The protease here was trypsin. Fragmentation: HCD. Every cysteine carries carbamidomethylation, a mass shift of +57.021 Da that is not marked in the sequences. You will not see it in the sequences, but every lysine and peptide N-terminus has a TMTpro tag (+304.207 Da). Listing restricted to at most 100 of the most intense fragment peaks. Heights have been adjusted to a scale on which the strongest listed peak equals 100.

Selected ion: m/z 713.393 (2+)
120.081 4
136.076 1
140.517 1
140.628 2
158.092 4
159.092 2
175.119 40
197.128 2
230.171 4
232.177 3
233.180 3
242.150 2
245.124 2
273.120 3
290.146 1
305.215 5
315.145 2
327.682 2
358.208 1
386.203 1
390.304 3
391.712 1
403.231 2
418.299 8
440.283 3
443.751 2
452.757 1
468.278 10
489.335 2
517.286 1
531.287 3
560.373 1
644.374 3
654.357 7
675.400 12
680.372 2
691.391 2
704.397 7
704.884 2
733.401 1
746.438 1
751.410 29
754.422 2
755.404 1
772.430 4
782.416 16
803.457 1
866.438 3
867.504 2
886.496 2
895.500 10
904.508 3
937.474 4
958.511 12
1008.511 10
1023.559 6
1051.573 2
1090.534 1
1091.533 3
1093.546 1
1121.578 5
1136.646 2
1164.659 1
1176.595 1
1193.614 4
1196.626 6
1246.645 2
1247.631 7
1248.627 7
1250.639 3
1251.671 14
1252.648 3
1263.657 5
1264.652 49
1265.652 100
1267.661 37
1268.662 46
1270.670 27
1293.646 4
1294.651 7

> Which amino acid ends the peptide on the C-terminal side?
The residue is arginine (R).

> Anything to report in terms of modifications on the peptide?
Modifications to report: none.

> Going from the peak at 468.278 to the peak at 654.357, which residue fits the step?
Gap 186.079: tryptophan (W), residue mass 186.079.

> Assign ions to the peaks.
{"136.076": "imm(Y)", "158.092": "y1-NH3", "159.092": "imm(W)", "175.119": "y1", "273.120": "y2-NH3", "290.146": "y2", "305.215": "whole tag", "386.203": "y3-NH3", "403.231": "y3", "440.283": "a1", "468.278": "b1", "531.287": "y4", "644.374": "y5", "654.357": "b2", "704.884": "precursor-NH3 2+", "754.422": "a3", "755.404": "y6-NH3", "772.430": "y6", "782.416": "b3", "867.504": "a4", "895.500": "b4", "958.511": "y7", "1023.559": "b5", "1136.646": "b6", "1251.671": "b7"}

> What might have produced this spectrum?
YWQIQLDR, probability 99%
Likely interfering peptide: LAADAGTFLSR, charge 2, m/z 713.41; its peaks: b2 489.335, b3 560.373, b4 675.400, y6 680.372, b5 746.438, y7 751.410, b6 803.457, y8 866.438, b7 904.508, y9 937.474, y10 1008.511, b8 1051.573, b9 1164.659